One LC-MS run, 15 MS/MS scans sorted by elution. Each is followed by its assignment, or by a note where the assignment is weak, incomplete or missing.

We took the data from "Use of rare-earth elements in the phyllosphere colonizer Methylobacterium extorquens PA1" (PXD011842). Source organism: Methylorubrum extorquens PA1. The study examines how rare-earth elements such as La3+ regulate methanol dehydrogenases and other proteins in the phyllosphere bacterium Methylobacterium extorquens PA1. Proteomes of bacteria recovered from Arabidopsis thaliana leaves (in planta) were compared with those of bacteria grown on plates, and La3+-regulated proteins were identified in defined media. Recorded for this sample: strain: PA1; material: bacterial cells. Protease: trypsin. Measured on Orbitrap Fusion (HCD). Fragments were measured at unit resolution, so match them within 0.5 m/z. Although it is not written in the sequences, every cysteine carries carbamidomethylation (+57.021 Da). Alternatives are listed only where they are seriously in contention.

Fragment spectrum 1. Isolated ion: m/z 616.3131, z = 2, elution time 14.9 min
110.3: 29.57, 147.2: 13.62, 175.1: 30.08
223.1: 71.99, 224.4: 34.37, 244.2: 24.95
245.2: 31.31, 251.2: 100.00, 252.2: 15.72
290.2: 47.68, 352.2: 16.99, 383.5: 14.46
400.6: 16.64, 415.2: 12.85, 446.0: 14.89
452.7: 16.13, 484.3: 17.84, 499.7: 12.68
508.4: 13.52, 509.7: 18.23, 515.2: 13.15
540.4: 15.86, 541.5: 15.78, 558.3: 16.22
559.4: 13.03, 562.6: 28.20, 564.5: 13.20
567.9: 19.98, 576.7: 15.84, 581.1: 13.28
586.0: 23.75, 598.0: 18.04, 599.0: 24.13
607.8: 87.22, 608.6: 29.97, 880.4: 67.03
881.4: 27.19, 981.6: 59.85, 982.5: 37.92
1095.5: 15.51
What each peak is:
175.1  y1
223.1  a2
251.2  b2
290.2  y2
352.2  b3
540.4  y4
607.8  p-H2O²⁺
880.4  y7
881.4  y7 M+1
981.6  y8
982.5  y8 M+1
Candidate sequences:
1) HLTPQDIHDR, almost certain, 99%
Order not shown by the fragments: H1-L2, P4-D6, I7-H8

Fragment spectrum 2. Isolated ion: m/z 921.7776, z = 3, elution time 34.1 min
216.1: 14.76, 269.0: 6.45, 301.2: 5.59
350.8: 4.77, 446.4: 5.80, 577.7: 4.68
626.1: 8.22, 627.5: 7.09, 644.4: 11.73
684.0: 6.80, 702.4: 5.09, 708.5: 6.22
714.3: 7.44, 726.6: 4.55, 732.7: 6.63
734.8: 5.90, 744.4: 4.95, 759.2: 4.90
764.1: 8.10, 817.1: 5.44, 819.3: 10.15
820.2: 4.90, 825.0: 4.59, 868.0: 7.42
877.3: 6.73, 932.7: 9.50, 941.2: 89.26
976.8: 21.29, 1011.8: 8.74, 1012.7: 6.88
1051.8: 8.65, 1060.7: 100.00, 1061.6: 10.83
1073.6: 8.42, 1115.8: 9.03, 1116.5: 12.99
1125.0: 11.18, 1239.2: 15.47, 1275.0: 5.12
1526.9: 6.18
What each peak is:
216.1  b2
446.4  y4
644.4  b7
702.4  y6
726.6  y14-H2O²⁺
764.1  y15²⁺
868.0  b20-H2O²⁺
877.3  b20²⁺
941.2  y19²⁺
976.8  y20²⁺
1011.8  y9 or y21²⁺
1051.8  y22-H2O²⁺
1060.7  y22²⁺
1115.8  y23-H2O²⁺
1125.0  y23²⁺
1239.2  y26²⁺
1275.0  y27²⁺
1526.9  y15
Candidate sequences:
1) NTAGGDQPAAPGTVGAMNAAGHDQKLGEK, highly likely, 90%
Protein match: Exopolysaccharide production protein YjbE (BK022_15175, A0A1S1P7Y3)
Protein positions: 94-122
Order not shown by the fragments: N1-T2, G4-D6, P8-A9, P11-V14, G15-A20, G21-D23, Q24-K25, L26-K29

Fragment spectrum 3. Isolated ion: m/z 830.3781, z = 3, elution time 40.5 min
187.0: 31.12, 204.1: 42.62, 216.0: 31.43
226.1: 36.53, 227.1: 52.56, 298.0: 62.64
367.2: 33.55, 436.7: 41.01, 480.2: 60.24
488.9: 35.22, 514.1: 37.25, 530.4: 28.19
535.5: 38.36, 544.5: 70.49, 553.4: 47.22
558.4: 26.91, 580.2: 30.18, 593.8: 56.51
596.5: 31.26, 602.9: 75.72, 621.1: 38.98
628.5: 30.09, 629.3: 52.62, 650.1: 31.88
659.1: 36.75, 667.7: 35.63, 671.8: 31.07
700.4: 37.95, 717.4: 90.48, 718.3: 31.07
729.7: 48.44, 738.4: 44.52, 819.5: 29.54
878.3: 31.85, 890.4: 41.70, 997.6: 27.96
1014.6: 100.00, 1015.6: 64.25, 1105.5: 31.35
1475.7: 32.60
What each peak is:
204.1  y2
530.4  b4-NH3
553.4  b11²⁺
602.9  b12²⁺
667.7  b13²⁺
717.4  y7
718.3  y7 M+1
738.4  b15²⁺
819.5  b8
890.4  b9
997.6  y10-NH3
1014.6  y10 or b21²⁺
1105.5  b11
1475.7  b15
Candidate sequences:
1) FRENGSAGASQVEAAPEAPASEENA, highly likely, 90%
Protein match: Large ribosomal subunit protein uL3 (rplC, A9W4Q1)
Protein positions: 222-246
Order not shown by the fragments: F1-G8, S10-Q11, P16-A18, P19-E23, N24-A25

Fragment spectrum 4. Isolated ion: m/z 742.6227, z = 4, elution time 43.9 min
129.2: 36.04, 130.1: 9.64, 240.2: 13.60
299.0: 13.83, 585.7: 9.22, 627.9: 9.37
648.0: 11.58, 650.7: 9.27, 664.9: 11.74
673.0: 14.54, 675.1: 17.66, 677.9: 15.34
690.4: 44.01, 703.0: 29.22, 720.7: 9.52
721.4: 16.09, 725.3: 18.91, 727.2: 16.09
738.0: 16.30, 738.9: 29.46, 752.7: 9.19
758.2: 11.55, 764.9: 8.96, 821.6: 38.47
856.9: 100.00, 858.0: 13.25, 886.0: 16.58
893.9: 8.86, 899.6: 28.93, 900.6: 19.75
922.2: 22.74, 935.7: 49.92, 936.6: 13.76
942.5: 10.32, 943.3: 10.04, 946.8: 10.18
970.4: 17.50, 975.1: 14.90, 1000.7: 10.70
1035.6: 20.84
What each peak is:
690.4  y20³⁺
720.7  y14²⁺
752.7  y22³⁺
764.9  b15²⁺
821.6  y16²⁺
856.9  y25³⁺
886.0  y17²⁺
899.6  b9 or y26³⁺
935.7  y18²⁺
942.5  y27³⁺ or a10
970.4  b10
Candidate sequences:
1) AAEKPSEADAKVESDAAEAAREPVLEAGR, highly likely, 90%
Protein match: Polyphosphate kinase (ppk, A0A1S1P539)
Protein positions: 50-78
Order not shown by the fragments: A1-K4, P5-E7, A8-D9, S14-D15, A16-R29

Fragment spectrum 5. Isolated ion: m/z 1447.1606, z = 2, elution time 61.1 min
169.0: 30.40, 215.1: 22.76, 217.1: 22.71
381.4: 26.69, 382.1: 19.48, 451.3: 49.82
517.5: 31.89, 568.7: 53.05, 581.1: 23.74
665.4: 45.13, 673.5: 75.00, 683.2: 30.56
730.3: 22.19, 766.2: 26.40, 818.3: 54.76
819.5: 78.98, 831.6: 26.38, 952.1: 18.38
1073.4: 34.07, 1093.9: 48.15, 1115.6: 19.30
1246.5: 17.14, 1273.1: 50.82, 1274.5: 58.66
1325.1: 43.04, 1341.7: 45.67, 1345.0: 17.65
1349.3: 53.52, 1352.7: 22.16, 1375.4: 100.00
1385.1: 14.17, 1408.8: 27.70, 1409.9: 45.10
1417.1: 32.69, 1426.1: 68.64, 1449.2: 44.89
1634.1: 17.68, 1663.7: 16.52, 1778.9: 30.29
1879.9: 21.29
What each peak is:
451.3  b4
766.2  b6
818.3  y7
1115.6  b9
1409.9  y12
1778.9  y16
Candidate sequences:
1) TPHDEWDYAGVNVMMLSEQKDKDGK, highly likely, 90%
Order not shown by the fragments: T1-D4, E5-W6, D7-A9, G10-V13, M14-E18, Q19-K25

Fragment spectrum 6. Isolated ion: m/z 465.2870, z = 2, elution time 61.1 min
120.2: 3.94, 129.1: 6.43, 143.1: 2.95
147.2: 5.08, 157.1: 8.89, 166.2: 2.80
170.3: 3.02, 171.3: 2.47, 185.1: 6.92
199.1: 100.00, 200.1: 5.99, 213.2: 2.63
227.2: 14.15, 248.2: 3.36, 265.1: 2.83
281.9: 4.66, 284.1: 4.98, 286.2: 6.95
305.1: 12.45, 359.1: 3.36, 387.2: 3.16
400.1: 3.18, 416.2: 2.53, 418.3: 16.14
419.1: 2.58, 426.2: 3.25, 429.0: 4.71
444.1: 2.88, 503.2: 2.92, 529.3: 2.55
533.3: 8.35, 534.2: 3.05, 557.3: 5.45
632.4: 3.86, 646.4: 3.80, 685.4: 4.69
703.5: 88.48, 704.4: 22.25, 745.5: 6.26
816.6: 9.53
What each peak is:
129.1  y1-H2O
147.2  y1
199.1  a2
227.2  b2
248.2  y2
284.1  b3
305.1  y3
418.3  y4
419.1  y4 M+1
533.3  y5
534.2  y5 M+1
646.4  y6
685.4  y7-H2O
703.5  y7
704.4  y7 M+1
816.6  y8
Candidate sequences:
1) LIGLDLGTK, almost certain, 99%
Order not shown by the fragments: none

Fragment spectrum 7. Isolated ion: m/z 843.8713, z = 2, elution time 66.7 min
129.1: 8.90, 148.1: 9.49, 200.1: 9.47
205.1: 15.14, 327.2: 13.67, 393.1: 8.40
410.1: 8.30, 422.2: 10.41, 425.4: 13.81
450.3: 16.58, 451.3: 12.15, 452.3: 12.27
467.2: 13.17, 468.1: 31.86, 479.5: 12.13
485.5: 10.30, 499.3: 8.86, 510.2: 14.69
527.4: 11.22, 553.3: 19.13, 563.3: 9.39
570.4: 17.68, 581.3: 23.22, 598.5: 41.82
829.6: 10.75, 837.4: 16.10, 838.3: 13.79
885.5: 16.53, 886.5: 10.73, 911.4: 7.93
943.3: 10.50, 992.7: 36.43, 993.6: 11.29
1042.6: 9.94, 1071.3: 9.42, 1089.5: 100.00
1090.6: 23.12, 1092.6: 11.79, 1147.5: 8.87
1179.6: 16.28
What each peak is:
148.1  y1
205.1  y2
499.3  a5
510.2  b5-NH3
527.4  b5
570.4  a6
581.3  b6-NH3
598.5  b6
1089.5  y10
1090.6  y10 M+1
Candidate sequences:
1) GLENLAPPTETDDEGE, highly likely, 90%
Protein match: DNA-directed RNA polymerase subunit omega (rpoZ, A9VYZ2)
Protein positions: 121-136
Order not shown by the fragments: G1-L5, P7-E14

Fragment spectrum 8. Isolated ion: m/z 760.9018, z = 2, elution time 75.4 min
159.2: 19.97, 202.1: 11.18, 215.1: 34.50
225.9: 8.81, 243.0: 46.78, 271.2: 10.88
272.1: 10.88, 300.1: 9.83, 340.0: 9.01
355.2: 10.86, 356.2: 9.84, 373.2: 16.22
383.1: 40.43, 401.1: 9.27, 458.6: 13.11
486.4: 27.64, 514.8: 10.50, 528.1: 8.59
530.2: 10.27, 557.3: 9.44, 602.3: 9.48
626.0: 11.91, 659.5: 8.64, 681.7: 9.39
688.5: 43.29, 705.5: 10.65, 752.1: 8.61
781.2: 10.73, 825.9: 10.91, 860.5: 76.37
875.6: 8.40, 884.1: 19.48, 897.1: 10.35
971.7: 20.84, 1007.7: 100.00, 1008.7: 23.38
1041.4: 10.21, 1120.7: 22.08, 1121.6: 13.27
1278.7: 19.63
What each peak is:
215.1  a2
243.0  b2
300.1  b3
373.2  a4
486.4  a5
688.5  y6
752.1  p-H2O²⁺
860.5  y8
1007.7  y9
1008.7  y9 M+1
1120.7  y10
1121.6  y10 M+1
1278.7  y12
Candidate sequences:
1) LEGTIFTAAEAIER, highly likely, 90%
Order not shown by the fragments: L1-E2, T7-A8, A9-R14

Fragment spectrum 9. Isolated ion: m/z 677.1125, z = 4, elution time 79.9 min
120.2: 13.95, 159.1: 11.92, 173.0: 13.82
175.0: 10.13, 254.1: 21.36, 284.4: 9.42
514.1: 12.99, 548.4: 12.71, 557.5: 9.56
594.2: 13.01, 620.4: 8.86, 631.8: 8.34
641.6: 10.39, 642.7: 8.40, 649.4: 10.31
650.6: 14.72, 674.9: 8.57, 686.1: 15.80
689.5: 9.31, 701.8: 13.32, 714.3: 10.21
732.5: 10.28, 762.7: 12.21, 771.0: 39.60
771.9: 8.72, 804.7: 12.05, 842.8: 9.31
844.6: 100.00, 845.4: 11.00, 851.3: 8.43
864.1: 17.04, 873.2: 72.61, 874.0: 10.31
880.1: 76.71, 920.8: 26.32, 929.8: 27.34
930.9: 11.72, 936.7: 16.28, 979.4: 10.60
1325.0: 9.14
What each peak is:
594.2  y11²⁺
620.4  y18³⁺
650.6  y12²⁺
686.1  y13²⁺
804.7  y8
844.6  y16²⁺
873.2  y17²⁺
929.8  y18²⁺
979.4  y19²⁺
Candidate sequences:
1) QDSSMLSVLGTSEALLIRPPHASPAK, highly likely, 90%
Protein match: Molybdopterin molybdenumtransferase (KEC54_26730, A0AAX3WIS7)
Protein positions: 368-393
Order not shown by the fragments: Q1-S7, T11-E13, L16-R18, P19-K26

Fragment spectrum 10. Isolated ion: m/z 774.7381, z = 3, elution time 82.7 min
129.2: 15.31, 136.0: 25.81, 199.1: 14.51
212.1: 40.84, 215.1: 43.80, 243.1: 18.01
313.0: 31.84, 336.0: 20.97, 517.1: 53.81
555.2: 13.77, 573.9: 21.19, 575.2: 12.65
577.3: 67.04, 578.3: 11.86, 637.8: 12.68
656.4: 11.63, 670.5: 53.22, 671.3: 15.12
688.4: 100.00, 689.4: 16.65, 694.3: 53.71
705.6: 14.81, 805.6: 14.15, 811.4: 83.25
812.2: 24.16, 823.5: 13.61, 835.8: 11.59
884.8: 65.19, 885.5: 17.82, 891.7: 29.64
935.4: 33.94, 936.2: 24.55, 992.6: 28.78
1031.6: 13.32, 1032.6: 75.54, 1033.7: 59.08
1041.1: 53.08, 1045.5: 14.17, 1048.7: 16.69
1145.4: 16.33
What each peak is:
215.1  a2
243.1  b2
517.1  y9²⁺
555.2  b5
577.3  y5
578.3  y5 M+1
637.8  y11²⁺
694.3  b12²⁺ or y18³⁺
705.6  y6
811.4  y14²⁺
884.8  y15²⁺
935.4  y8
1031.6  y18-H2O²⁺ or b9-H2O
1032.6  y9
1033.7  y9 M+1
1145.4  y10
Candidate sequences:
1) LEPNTFAFEQLPMVKPTGFR, highly likely, 90%
Order not shown by the fragments: L1-E2, P3-T5, A7-E9, M13-V14, P16-R20

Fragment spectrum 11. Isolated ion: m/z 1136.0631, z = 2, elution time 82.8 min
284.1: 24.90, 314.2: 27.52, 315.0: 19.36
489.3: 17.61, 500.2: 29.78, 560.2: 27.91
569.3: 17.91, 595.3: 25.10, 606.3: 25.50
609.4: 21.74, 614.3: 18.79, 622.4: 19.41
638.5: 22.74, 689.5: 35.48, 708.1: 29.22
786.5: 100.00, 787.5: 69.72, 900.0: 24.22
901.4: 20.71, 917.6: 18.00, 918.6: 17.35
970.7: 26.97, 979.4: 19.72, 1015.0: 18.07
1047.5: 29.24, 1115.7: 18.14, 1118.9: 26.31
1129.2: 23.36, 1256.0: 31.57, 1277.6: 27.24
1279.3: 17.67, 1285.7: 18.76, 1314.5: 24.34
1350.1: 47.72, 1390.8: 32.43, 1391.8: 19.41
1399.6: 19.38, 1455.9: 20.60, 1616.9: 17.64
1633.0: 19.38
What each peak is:
314.2  b3
500.2  b4
614.3  b5
689.5  y7
786.5  y8
917.6  b8
970.7  y10 or y19-H2O²⁺
1455.9  y15
Candidate sequences:
1) SPEWNSDTVTAILAPEGVDAAK, highly likely, 90%
Order not shown by the fragments: S1-E3, S6-D7, V9-A14, E16-K22

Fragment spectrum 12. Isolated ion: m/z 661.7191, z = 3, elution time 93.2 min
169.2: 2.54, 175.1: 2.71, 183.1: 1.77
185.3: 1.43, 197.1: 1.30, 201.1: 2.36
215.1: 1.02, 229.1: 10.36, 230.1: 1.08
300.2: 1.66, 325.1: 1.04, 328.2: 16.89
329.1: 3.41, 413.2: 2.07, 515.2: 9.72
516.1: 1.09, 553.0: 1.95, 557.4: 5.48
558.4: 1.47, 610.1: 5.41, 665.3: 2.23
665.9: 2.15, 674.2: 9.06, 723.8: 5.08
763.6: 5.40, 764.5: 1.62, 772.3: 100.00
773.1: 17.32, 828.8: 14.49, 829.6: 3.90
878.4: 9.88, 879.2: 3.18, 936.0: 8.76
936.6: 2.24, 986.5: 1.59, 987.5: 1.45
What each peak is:
175.1  y1
201.1  a2
229.1  b2
328.2  b3
413.2  a4
515.2  y13³⁺
557.4  y4
558.4  y4 M+1
610.1  y10²⁺
674.2  y11²⁺
772.3  y13²⁺
828.8  y14²⁺
878.4  y15²⁺
936.0  y16²⁺
Candidate sequences:
1) IDVLPVQGINVYDILRR, almost certain, 99%
Protein match: Large ribosomal subunit protein uL4 (rplD, A9W4Q2)
Protein positions: 172-188
Order not shown by the fragments: P5-V6, G8-D13, I14-R16

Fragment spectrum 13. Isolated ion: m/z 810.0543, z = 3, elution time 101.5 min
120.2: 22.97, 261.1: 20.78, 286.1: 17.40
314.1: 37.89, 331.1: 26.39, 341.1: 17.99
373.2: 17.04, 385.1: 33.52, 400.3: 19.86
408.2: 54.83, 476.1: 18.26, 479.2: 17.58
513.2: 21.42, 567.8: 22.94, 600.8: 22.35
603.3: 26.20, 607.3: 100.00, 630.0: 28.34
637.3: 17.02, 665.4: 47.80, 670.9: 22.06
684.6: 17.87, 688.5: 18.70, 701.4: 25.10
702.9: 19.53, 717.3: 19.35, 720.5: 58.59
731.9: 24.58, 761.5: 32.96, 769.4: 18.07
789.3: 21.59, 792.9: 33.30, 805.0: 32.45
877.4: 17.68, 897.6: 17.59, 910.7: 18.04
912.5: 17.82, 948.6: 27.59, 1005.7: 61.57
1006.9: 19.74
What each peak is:
120.2  imm. F
261.1  y2
314.1  b3-H2O
408.2  y3
479.2  y4
513.2  b5-H2O
567.8  b12-H2O²⁺
603.3  y12²⁺ or b13-H2O²⁺
607.3  y6
630.0  y13-H2O²⁺
717.3  b7-H2O
720.5  y7
731.9  b16-H2O²⁺
789.3  b17-H2O²⁺
948.6  y9
1005.7  y10
1006.9  y10 M+1
Candidate sequences:
1) EAMAQFGSADSGASLGDILGAAFNK, highly likely, 90%
Protein match: 30S ribosomal protein S1 (rpsA, A0A1S1P200)
Protein positions: 539-563
Order not shown by the fragments: E1-L15, D17-I18, G20-A21, N24-K25

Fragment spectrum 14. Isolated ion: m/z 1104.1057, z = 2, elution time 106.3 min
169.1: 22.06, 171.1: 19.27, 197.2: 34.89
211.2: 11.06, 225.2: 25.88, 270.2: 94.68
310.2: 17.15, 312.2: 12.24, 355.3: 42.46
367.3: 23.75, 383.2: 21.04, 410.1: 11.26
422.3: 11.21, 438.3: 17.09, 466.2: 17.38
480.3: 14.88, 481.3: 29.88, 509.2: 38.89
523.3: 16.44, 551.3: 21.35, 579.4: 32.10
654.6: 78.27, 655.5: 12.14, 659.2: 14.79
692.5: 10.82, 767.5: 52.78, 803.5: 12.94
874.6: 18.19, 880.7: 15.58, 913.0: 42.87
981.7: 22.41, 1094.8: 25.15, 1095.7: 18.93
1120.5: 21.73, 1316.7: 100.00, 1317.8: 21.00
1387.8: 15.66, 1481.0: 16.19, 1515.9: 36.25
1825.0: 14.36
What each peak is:
367.3  y3-H2O
422.3  b5-H2O
523.3  b6-H2O
654.6  y6
655.5  y6 M+1
767.5  y7
880.7  y8
981.7  y9
1094.8  y10
1095.7  y10 M+1
1481.0  y14
Candidate sequences:
1) AGTPITWGDDVLTILPATLPR, highly likely, 90%
Protein match: Precorrin-2 C(20)-methyltransferase (cobI, A0A1S1P351)
Protein positions: 168-188
Order not shown by the fragments: A1-W7, G8-V11, P16-R21

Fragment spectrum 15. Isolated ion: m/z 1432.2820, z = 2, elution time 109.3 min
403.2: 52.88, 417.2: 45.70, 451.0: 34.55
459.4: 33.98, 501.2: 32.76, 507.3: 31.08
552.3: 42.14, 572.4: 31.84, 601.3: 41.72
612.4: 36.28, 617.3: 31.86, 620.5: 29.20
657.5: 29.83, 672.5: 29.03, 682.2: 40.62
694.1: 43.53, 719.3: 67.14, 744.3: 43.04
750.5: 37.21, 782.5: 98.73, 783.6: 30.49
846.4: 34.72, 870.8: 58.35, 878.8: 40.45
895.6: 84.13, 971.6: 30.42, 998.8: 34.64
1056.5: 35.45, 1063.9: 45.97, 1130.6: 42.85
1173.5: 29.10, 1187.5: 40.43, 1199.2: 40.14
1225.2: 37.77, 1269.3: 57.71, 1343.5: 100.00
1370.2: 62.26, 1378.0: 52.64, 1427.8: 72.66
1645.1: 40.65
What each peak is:
459.4  y4
572.4  y5
782.5  y7
783.6  y7 M+1
895.6  y8
1130.6  b11-H2O
1378.0  y14
1645.1  y17
Candidate sequences:
1) AYDLDSVVADVAPAVGPGTAVLPILNGLR, about even, 60%